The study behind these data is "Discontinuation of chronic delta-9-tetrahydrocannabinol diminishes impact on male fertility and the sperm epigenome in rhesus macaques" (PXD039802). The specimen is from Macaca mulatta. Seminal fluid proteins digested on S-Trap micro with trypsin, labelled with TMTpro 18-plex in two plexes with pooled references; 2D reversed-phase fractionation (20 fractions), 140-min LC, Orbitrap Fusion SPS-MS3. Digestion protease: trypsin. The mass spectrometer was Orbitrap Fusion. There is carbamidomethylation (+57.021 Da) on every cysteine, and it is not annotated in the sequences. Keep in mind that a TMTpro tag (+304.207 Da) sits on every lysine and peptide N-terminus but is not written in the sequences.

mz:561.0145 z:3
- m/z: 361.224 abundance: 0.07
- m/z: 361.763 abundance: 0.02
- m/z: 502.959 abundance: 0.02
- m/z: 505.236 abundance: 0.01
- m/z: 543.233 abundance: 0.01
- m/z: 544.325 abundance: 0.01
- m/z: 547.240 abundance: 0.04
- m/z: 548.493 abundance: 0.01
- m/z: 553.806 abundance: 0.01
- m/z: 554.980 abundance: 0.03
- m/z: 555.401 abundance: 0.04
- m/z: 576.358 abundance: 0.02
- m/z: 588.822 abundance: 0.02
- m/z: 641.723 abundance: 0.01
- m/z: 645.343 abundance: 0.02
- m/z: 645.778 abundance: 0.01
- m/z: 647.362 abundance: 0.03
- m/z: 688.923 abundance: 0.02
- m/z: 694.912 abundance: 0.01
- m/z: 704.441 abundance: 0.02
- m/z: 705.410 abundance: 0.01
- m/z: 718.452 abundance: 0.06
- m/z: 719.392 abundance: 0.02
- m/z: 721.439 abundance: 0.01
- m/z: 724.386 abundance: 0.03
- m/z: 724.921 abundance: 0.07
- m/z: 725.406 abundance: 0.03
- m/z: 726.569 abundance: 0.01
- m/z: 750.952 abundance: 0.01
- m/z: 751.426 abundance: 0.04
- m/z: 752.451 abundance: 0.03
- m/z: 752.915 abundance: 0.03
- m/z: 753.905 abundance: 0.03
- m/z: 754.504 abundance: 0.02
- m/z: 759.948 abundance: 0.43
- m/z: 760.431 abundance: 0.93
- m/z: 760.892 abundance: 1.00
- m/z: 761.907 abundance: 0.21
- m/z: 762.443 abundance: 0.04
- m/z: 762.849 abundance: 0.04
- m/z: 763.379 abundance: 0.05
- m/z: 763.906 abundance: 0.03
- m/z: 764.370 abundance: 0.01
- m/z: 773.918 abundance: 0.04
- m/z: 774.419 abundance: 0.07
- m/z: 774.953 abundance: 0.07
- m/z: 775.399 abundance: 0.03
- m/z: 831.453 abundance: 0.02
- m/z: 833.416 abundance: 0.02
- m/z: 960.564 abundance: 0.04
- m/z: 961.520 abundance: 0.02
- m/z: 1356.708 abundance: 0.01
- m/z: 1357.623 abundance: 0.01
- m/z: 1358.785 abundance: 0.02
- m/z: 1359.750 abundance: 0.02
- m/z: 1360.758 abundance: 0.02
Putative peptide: SLAAALENKR [0.90]
Modified residues: only the fixed ones | Molecular formula: C61[13C]14H131N17[15N]4O21 | Monoisotopic mass: 1680.0179 Da | Error: +2.2 ppm | Share of listed intensity explained: 7% | Cleavages seen: 4 of 9 | Neutral mass: 1680.022 Da
Annotated peaks:
721.439 y3
361.224 y3^2+
588.822 y8^2+
576.358 b3
718.452 b5
960.564 b7
704.441 y3-17
544.325 y7-18^2+
554.980 precursor-18^3+